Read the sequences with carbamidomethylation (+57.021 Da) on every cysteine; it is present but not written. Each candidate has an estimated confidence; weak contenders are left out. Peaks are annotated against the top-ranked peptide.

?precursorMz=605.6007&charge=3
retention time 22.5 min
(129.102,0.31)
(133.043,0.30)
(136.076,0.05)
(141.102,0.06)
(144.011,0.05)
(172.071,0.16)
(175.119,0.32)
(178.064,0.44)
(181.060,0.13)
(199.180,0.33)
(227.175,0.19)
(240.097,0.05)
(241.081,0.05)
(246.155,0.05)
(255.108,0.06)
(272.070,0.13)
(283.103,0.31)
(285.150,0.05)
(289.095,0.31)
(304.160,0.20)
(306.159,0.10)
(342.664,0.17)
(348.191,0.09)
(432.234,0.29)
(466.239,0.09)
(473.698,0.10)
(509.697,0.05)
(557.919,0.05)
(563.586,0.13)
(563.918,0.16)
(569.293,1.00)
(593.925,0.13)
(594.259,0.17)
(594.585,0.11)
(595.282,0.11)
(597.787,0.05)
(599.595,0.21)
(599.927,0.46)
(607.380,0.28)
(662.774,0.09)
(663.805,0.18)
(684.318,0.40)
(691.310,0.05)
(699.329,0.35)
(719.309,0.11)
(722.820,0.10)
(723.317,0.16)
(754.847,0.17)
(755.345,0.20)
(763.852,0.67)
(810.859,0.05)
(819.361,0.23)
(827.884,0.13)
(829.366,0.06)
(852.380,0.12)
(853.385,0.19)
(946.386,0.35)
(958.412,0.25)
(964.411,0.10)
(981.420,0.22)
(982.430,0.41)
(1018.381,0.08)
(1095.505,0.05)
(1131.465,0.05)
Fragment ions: a1 at 133.043 | y1 at 175.119 | y2 at 246.155 | b2-NH3 at 272.070 | y4(2+) at 285.150 | b2 at 289.095 | y5(2+) at 342.664 | y3 at 432.234 | b8(2+) at 509.697 | y4 at 569.293 | y9-NH3(2+) at 597.787 | precursor-H2O(3+) at 599.595 | precursor-NH3(3+) at 599.927 | y10(2+) at 663.805 | y5 at 684.318 | y11(2+) at 699.329 | y12-H2O(2+) at 754.847 | y12-H2O(2+) iso1 at 755.345 | y12(2+) at 763.852 | y13-NH3(2+) at 819.361 | y13(2+) at 827.884 | b8 at 1018.381 | b9 at 1131.465
First choice: CQEADREELN[Deamidated]HWAR - confident
Modifications: deamidation on N10 | Chemical formula: C74H111N25O27S | Theoretical neutral mass: 1813.7802 Da | Mass error: +0.0 ppm | Matched intensity: 49% | Backbone bonds with an ion: 10 of 13 | Protein match: Protein CBFA2T3 (CBFA2T3, O75081) | Location: 423-436 | Species: Homo sapiens

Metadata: Species: Homo sapiens. Recorded for this sample: strain: K562; treatment: none (nuclear proteome); extract: nuclear extract, FASP digest; method: label-free, SAX fractionation; fraction: SAX pH 4. Digestion: trypsin. Fragmentation: HCD.